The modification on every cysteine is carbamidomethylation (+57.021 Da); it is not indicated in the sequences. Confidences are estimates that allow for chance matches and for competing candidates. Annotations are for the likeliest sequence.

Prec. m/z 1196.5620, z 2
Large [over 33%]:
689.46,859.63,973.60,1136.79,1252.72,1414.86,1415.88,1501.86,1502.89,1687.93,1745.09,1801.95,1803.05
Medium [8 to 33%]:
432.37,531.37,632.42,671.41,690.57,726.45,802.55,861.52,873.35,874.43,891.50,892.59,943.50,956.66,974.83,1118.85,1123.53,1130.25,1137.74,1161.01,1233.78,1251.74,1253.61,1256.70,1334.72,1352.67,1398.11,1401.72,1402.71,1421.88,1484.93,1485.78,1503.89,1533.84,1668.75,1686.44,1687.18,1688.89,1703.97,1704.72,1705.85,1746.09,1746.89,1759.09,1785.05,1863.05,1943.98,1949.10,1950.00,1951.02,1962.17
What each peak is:
432.37  y4
531.37  y5
632.42  y6
689.46  y7
802.55  y8
859.63  y9
973.60  y10
1136.79  y11
1251.74  y12
1414.86  y13
1501.86  y14
1687.93  y15
1745.09  y16
1801.95  y17
1949.10  y18
891.50  b9
1256.70  b12
1533.84  b14
1703.97  b16
671.41  y7-H2O
956.66  y10-NH3
1233.78  y12-H2O
892.59  y17-H2O²⁺
1123.53  b11-H2O
1401.72  b13-H2O
1943.98  b19-NH3
690.57  y7 iso1
1137.74  y11 iso1
1415.88  y13 iso1
1502.89  y14 iso1
1688.89  y15 iso1
1746.09  y16 iso1
1803.05  y17 iso1
1950.00  y18 iso1
Rank 1: TGGLDFGGWSYDYNGIGTVLDGK
ID confidence: 0.99
PTMs: none | Calculated monoisotopic mass: 2391.1019 Da | Mass error: +3.2 ppm | Backbone bonds with an ion: 15 of 22 | Protein match: Lipoprotein (mhp502, Q600F3)

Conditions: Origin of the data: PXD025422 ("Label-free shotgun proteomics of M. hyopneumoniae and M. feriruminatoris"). The study covers Mesomycoplasma hyopneumoniae 232 and Mycoplasma feriruminatoris. The sample: strain: 232; material: cells; medium: Hayflick medium without glucose with 0.5% sodium pyruvate; time: 48 h growth. Protease for the digest: trypsin. Spectra were recorded on LTQ Orbitrap Velos using CID fragmentation. Fragments were measured at unit resolution, so match them within 0.5 m/z.